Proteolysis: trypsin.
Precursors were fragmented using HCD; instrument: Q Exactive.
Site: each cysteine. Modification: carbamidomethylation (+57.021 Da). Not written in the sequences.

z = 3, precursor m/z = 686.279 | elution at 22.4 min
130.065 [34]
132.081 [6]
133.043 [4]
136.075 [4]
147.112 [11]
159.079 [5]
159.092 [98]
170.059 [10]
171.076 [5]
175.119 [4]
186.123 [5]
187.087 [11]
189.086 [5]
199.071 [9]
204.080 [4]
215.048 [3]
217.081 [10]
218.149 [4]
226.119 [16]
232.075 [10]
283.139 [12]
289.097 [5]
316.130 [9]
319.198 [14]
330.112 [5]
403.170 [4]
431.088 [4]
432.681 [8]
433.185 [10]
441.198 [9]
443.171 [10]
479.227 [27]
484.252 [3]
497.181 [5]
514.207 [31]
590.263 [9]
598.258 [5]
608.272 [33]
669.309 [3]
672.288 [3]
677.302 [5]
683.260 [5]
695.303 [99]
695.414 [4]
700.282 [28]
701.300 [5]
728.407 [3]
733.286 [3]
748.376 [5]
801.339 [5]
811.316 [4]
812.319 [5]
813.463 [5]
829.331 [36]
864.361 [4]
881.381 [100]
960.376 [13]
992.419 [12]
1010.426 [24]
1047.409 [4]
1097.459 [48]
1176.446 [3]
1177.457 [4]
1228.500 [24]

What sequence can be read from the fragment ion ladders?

The precursor appears at m/z 686.279 with charge 3+; its neutral mass is 2055.815 Da.

y ions: C-terminus first, starting mass water plus a proton (19.018):
y1 147.112: +128.094 = K
y2 218.149: +71.037 = A
y3 319.198: +101.049 = T
y4 479.227: +160.029 = C(+57.02)
y5 608.272: +129.045 = E
y6 695.303: +87.031 = S
y7 881.381: +186.078 = W
y8 1010.426: +129.045 = E
y9 1097.459: +87.033 = S
y10 1228.500: +131.041 = M
Last y ion to MH+: 828.32 = an unassigned stretch

From a start of one proton (1.007), the b ions read from the N-terminal end:
b2 232.075: +231.068 = a gap that may be A + C(+57.02) (this step gives no order)
b3 289.097: +57.022 = G
b5 514.207: +225.110 = a gap that may be P + Q (this step gives no order)
b6 700.282: +186.075 = W
b7 829.331: +129.049 = E
b8 960.376: +131.045 = M
b9 1047.409: +87.033 = S
b10 1176.446: +129.037 = E

From these steps alone: <231.068>G<225.110>WEMSEWSECTAK.

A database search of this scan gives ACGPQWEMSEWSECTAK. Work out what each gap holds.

Gap 231.068 -> AC[+57.0215] (231.068)
Gap 225.110 -> PQ (225.111)
Total: 2055.812 Da calculated, 2055.815 Da from the precursor.

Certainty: 0.99
Fragment annotation:
y_1	147.11
y_2	218.15
y_3	319.20
y_4	479.23
y_5	608.27
y_6	695.30
y_7	881.38
y_7^2	441.20
y_8	1010.43
y_9	1097.46
y_10	1228.50
b_2	232.08
b_3	289.10
b_5	514.21
b_6	700.28
b_7	829.33
b_8	960.38
b_9	1047.41
b_10	1176.45
y_5-18	590.26
y_6-18	677.30
y_7-17	864.36
y_7-17^2	432.68
y_8-18	992.42
b_5-17	497.18
b_6-17	683.26
b_7-18	811.32
a_2	204.08
a_6	672.29
a_7	801.34
int SE-28	189.09
int SE-18	199.07
int SE	217.08
int PQ	226.12
int GPQ	283.14
int WE	316.13
int CGPQ	443.17
imm C(cam)	133.04
imm W	159.09
b_10 isotope	1177.46